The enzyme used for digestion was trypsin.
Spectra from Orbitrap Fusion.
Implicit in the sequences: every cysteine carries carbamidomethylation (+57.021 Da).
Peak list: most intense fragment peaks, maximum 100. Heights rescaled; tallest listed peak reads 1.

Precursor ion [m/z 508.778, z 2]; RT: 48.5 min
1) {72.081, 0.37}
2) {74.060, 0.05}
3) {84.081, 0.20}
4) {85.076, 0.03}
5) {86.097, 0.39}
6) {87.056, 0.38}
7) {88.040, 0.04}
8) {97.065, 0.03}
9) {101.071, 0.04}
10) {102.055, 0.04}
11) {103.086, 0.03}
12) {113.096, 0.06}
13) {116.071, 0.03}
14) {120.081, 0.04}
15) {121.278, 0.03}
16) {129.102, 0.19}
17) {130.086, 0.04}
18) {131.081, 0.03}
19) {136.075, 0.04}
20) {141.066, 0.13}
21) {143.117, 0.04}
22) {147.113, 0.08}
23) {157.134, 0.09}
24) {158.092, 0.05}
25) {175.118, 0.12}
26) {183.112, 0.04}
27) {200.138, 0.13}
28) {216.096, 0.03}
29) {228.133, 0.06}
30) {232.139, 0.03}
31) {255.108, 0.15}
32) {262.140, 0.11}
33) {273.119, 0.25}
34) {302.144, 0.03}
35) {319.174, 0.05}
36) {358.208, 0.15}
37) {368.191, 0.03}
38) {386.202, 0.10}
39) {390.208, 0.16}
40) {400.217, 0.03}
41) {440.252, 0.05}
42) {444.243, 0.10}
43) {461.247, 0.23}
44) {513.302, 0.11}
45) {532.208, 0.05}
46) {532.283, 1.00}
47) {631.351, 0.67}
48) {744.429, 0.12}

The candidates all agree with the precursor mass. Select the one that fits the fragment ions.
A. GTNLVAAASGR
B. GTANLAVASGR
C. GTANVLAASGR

Answer: A, GTNLVAAASGR. A count of matched b and y ions gives 10 for A, 4 for B and 5 for C.

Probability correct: 99%
Labelled peaks:
72.081: immonium V
74.060: immonium T
86.097: immonium L/I
87.056: immonium N
131.081: a2
141.066: b2-H2O
158.092: y1-NH3
175.118: y1
200.138: internal-NL-CO
216.096: internal-TN
228.133: internal-NL
232.139: y2
255.108: b3-H2O
273.119: b3
302.144: y3-NH3
319.174: y3
358.208: a4
368.191: b4-H2O
386.202: b4
390.208: y4
461.247: y5
532.283: y6
631.351: y7
744.429: y8